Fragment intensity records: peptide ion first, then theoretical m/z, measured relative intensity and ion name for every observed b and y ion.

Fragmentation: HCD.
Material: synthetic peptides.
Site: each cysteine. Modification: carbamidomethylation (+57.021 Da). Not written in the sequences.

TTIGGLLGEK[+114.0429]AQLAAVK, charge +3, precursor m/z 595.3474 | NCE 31
```
1241.721/12 = y11
1128.637/62 = y10
1071.616/10 = y9
942.573/21 = y8
841.994/7 = y16++
791.470/96 = y15++
734.928/100 = y14++
706.417/22 = y13++
700.435/45 = y7
677.906/21 = y12++
629.398/18 = y6
621.364/43 = y11++
564.822/26 = y10++
536.311/5 = y9++
501.340/19 = y5
471.790/10 = y8++
388.255/21 = y4
317.218/27 = y3
246.181/22 = y2
203.103/65 = b2
147.113/28 = y1
```

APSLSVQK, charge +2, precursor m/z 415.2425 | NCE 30
```
758.441/13 = y7
661.388/79 = y6
574.356/21 = y5
461.272/23 = y4
379.724/100 = y7++
374.240/6 = y3
369.213/7 = b4
275.171/14 = y2
256.129/5 = b3
169.097/18 = b2
147.113/10 = y1
```

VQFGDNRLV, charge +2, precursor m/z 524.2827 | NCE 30
```
948.490/4 = y8
820.431/100 = y7
673.363/25 = y6
616.341/4 = y5
501.314/15 = y4
474.749/3 = y8++
465.743/15 = b8++
410.719/4 = y7++
375.203/2 = b3
337.185/2 = y6++
228.134/45 = b2
118.086/10 = y1
```

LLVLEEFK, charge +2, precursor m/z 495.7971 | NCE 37
```
877.503/18 = y7
764.419/81 = y6
665.350/67 = y5
552.266/45 = y4
423.224/30 = y3
326.244/9 = b3
294.181/100 = y2
227.175/86 = b2
147.113/26 = y1
```

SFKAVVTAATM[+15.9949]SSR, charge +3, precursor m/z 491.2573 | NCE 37
```
875.499/4 = b9
840.388/10 = y8
804.461/10 = b8
739.340/28 = y7
733.424/19 = b7
668.303/62 = y6
632.377/42 = b6
597.266/91 = y5
496.218/69 = y4
434.240/65 = b4
402.734/3 = b8++
367.216/6 = b7++
363.203/13 = b3
349.183/100 = y3
334.655/5 = y6++
299.137/28 = y5++
262.151/18 = y2
248.613/5 = y4++
235.108/15 = b2
175.119/44 = y1
```

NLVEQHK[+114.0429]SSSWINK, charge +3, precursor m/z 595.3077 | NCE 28
```
1200.612/2 = y9
1063.553/5 = y8
835.436/9 = y13++
821.415/9 = y7
778.894/100 = y12++
762.384/1 = b12++
729.360/30 = y11++
721.363/3 = b6
705.842/2 = b11++
664.839/5 = y10++
647.351/3 = y5
600.810/8 = y9++
584.304/2 = b5
560.319/2 = y4
532.280/2 = y8++
374.240/4 = y3
327.203/6 = b3
261.156/12 = y2
228.134/19 = b2
147.113/4 = y1
```

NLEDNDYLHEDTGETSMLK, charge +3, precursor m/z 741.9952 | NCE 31
```
1360.641/16 = y12
1247.557/55 = y11
1110.498/47 = y10
1055.468/6 = y18++
998.926/100 = y17++
981.456/47 = y9
934.404/72 = y16++
917.374/7 = b16++
876.891/30 = y15++
866.429/34 = y8
819.869/6 = y14++
765.381/23 = y7
762.356/23 = y13++
680.824/17 = y12++
624.282/54 = y11++
579.317/24 = y5
478.269/15 = y4
391.237/15 = y3
357.177/20 = b3
260.197/35 = y2
228.134/77 = b2
147.113/53 = y1
```

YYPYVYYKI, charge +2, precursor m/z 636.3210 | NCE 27
```
945.508/100 = y7
848.455/10 = y6
686.318/17 = b5
685.392/19 = y5
586.324/16 = y4
554.789/4 = y8++
473.258/62 = y7++
423.260/7 = y3
327.134/19 = b2
260.197/7 = y2
132.102/5 = y1
```